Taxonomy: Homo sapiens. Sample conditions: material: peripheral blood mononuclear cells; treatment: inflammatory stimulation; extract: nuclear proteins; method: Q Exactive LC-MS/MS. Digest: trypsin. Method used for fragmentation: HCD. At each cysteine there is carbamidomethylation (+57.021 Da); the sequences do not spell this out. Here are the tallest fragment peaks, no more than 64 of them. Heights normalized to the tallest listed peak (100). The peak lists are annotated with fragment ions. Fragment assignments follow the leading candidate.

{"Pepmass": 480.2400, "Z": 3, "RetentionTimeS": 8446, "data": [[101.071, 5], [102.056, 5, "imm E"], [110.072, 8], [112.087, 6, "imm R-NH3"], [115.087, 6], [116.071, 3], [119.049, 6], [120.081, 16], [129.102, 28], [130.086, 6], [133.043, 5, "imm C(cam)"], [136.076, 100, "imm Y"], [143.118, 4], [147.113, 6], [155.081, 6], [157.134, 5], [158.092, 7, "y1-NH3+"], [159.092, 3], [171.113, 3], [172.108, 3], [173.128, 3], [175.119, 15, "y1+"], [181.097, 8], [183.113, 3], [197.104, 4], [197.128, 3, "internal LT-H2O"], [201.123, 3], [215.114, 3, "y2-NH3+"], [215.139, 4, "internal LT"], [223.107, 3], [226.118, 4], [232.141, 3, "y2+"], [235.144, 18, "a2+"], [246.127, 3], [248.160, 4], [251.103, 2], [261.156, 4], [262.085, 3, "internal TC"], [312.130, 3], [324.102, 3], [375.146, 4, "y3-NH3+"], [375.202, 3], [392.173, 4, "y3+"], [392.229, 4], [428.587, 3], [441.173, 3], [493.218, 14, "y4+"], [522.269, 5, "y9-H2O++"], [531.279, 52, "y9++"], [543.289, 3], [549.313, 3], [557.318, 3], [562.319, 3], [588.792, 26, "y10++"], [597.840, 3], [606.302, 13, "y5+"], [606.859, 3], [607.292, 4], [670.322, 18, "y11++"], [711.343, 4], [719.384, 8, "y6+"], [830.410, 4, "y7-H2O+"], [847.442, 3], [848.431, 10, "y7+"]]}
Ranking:
1. VYDGREILTCGR - 0.99
Calculated mass: 1437.7034 Da
Precursor mass error: -3.7 ppm
Explained intensity: 63%
Backbone bonds with an ion: 10 of 11
Protein: Retinoblastoma-binding protein 5 (RBBP5, Q15291)
Location: 224-235
Organism: Homo sapiens
Measured neutral mass: 1437.698 Da
Stretches of unproven order: G4-R5